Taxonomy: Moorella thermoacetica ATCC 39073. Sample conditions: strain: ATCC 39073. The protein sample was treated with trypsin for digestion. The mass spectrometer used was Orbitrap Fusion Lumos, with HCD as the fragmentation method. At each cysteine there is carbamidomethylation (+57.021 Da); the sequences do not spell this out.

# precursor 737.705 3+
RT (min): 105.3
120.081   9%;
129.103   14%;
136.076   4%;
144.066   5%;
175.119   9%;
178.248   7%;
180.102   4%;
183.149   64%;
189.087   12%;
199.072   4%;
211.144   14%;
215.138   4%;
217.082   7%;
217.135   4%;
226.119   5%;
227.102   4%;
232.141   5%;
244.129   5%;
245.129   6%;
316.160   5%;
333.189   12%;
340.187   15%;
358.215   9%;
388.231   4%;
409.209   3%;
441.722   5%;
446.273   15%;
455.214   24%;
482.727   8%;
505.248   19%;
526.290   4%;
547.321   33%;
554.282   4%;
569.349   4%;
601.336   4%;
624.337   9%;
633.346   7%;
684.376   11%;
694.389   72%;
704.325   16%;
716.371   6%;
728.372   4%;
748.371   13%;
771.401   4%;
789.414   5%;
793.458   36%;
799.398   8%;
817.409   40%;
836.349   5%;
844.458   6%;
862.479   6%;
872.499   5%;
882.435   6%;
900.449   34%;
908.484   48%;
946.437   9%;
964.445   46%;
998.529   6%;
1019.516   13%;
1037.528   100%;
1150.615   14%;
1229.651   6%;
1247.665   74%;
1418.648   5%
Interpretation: DTDKPFLM[Oxidation]PIEDVFTITGR [99%]
Elemental formula: C99H155N23O32S
Matched intensity: 86%
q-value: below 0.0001
Observed mass: 2210.093 Da
Peaks accounted for: Imm-F (120.081) | y1 (175.119) | PI-CO internal (183.149) | a2 (189.087) | b2-H2O (199.072) | PI internal (211.144) | TI internal (215.138) | b2 (217.082) | PF-CO internal (217.135) | y2 (232.141) | DK internal (244.129) | PF internal (245.129) | y3-NH3 (316.160) | y3 (333.189) | PIE internal (340.187) | PFL internal (358.215) | y7-H2O++ (388.231) | b7++ (409.209) | y4 (446.273) | PIED internal (455.214) | b8++ (482.727) | PFLM[Oxidation] internal (505.248) | y5 (547.321) | PIEDV internal (554.282) | y11++ (624.337) | y6 (694.389) | b6 (704.325) | parent-CH4SO+++ (716.371) | a7 (789.414) | y7 (793.458) | b7-H2O (799.398) | b7 (817.409) | b8-CH4SO (900.449) | y8 (908.484) | b8-H2O (946.437) | b8 (964.445) | y9-H2O (1019.516) | y9 (1037.528) | y10 (1150.615) | y11-H2O (1229.651) | y11 (1247.665) | b12 (1418.648)